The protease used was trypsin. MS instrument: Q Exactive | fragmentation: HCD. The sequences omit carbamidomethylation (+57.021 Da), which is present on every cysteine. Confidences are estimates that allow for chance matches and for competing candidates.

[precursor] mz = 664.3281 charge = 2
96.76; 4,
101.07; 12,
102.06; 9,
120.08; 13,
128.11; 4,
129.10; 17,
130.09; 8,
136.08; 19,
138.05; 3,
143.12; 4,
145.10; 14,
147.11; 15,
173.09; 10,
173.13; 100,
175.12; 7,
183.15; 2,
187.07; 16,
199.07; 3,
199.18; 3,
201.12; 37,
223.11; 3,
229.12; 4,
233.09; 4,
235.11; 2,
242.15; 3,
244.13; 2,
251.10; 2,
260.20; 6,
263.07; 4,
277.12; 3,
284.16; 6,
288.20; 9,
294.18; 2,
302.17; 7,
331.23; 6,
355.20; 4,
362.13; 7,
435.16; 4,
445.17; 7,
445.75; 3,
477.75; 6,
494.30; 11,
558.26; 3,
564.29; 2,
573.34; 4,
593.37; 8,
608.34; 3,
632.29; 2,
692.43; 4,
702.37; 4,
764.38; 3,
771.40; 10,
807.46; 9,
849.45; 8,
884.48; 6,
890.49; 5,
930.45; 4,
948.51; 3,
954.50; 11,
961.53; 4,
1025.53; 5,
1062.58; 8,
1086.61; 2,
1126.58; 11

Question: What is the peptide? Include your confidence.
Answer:
1. YSEVFEGIDIR - 0.99

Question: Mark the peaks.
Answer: immonium E 102.06 | immonium F 120.08 | immonium Y 136.08 | y1 175.12 | a2 223.11 | b2-H2O 233.09 | b2 251.10 | y2 288.20 | b3-H2O 362.13 | y5 573.34 | y6 702.37 | y7 849.45 | y8 948.51
Probably co-isolated: TVTAM[+15.9949]DVVYALK (2+, m/z 663.85): y1 147.11 | b2 201.12 | y2 260.20 | b3 302.17 | y3 331.23 | y4 494.30 | y5 593.37 | y6 692.43 | y7 807.46 | y8 954.50 | y9 1025.53 | y10 1126.58